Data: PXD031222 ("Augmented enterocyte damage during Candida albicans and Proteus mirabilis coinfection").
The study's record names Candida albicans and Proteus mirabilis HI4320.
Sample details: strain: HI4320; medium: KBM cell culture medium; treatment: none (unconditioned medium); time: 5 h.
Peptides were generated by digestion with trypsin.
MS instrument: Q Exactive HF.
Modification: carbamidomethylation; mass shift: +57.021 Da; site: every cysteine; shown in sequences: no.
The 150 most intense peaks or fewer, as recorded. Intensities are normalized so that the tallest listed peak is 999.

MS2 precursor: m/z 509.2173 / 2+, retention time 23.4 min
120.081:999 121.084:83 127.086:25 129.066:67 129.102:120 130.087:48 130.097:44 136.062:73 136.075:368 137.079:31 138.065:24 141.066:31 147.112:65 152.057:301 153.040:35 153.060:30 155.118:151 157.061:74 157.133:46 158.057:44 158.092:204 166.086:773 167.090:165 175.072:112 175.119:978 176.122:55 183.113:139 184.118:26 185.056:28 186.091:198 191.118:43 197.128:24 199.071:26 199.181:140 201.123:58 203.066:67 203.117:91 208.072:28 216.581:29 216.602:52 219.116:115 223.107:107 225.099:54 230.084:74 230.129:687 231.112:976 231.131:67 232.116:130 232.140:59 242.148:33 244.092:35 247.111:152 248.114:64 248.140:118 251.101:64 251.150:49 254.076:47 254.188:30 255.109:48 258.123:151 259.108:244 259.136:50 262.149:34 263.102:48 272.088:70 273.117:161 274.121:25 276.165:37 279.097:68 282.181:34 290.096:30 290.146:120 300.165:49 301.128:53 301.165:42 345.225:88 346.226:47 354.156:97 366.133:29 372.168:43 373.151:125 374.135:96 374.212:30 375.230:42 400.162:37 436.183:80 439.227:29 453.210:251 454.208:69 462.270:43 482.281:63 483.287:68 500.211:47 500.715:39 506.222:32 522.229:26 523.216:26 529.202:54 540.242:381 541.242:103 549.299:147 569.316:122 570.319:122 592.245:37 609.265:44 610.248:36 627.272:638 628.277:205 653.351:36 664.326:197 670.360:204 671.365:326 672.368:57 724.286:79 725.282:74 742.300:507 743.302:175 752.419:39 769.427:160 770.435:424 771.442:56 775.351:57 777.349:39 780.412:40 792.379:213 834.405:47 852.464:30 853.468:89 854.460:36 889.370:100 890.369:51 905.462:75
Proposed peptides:
1. QFDSSYDR, 99%
Modified residues: none; Molecular formula: C43H60N12O17; Calculated mass: 1016.4199 Da; Matched intensity: 40%; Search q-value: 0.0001; Species: Proteus mirabilis; Residues whose order the peaks leave open: none
Annotation: Imm-F 120.081; Imm-F isotope 121.084; Imm-Y 136.075; Imm-Y isotope 137.079; y1-NH3 158.092; y1 175.119; y1 isotope 176.122; a2 248.140; b2-H2O 258.123; b2-NH3 259.108; y2-NH3 273.117; y2-NH3 isotope 274.121; y2 290.146; internal SYD 366.133; b3-H2O 373.151; b3-NH3 374.135; y3-NH3 436.183; y3 453.210; prec-H2O 2+ 500.211; prec-H2O 2+ isotope 500.715; y4-H2O 522.229; y4-NH3 523.216; y4 540.242; y4 isotope 541.242; y5-H2O 609.265; y5-NH3 610.248; y5 627.272; y5 isotope 628.277; y6-H2O 724.286; y6 742.300; y6 isotope 743.302; y7 889.370; y7 isotope 890.369